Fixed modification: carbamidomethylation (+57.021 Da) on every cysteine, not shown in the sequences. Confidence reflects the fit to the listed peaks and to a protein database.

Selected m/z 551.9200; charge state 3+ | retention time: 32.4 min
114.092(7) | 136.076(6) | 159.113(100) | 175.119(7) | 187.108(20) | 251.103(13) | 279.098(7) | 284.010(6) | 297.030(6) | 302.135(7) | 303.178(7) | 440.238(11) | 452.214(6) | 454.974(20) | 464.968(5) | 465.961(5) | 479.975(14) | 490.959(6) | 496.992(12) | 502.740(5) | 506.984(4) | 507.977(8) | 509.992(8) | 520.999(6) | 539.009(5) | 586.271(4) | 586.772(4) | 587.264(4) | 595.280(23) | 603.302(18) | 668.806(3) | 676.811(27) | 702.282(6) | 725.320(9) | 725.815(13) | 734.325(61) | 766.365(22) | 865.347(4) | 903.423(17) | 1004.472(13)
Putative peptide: SVDYGQTHYYHQR, firm
PTMs: none; Calculated monoisotopic mass: 1652.7332 Da; Matched intensity: 76%; Bonds covered: 10 of 12; Protein match: Protein Smaug homolog 1 (SAMD4A, Q9UPU9); Location: 168-180; Taxon: Homo sapiens; Neutral mass: 1652.738 Da; Order not shown by the fragments: S1-V2, G5-Q6
What each peak is: 175.119 is y1; 303.178 is y2; 440.238 is y3; 603.302 is y4; 766.365 is y5; 903.423 is y6; 452.214 is y6^2; 1004.472 is y7; 502.740 is y7^2; 595.280 is y9^2; 676.811 is y10^2; 734.325 is y11^2; 187.108 is b2; 302.135 is b3; 586.271 is y4-NH3; 586.772 is y9-NH3^2; 725.320 is y11-H2O^2; 725.815 is y11-NH3^2; 159.113 is a2; 251.103 is int. DY-CO; 279.098 is int. DY; 136.076 is Y immonium

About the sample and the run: Taxon: Homo sapiens. Fragmentation was carried out by HCD.